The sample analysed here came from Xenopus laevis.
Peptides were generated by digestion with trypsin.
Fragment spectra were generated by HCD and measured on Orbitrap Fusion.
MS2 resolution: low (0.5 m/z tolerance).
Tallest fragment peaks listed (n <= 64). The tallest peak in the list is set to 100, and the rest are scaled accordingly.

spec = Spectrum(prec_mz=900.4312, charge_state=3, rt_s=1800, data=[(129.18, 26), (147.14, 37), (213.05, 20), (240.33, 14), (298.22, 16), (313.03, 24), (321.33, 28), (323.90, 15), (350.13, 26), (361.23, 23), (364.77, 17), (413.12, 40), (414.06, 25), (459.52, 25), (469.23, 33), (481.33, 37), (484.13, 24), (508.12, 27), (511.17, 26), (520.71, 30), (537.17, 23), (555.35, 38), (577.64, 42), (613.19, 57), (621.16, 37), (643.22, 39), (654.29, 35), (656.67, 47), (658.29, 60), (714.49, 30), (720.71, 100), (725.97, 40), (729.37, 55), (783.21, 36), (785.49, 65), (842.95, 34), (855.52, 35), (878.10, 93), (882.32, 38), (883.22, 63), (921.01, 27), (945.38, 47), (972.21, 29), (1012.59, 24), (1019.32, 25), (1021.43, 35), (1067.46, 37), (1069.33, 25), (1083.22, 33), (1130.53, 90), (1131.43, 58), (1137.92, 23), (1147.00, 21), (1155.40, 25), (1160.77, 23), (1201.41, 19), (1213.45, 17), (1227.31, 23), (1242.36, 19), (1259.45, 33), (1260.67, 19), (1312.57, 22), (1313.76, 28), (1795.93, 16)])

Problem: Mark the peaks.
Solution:
ion	m/z
y1 +K	147.14
y3 +DV	361.23
y6 +PSI	658.29
y7 +A	729.37
y9 +SE	945.38
y11 +GQ	1130.53
y12 +E	1259.45
b9	1067.46
b10^2+ +S	577.64
b11^2+ +S	621.16
b12 +A	1312.57
b12^2+	656.67
b13^2+ +Q	720.71
b14^2+ +E	785.49
b16^2+ +GQ	878.10
b19^2+ +SEA	1021.43
b19-H2O^2+	1012.59
a11	1213.45
y11 13C	1131.43

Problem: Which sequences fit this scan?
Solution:
1. DESIRVTHESSAQEGQSEAPSIDVK, probability 0.99

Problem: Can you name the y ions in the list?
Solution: y1, y3, y6, y7, y9, y11 and y12.

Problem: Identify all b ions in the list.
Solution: b9, b10, b11, b12, b13, b14, b16 and b19.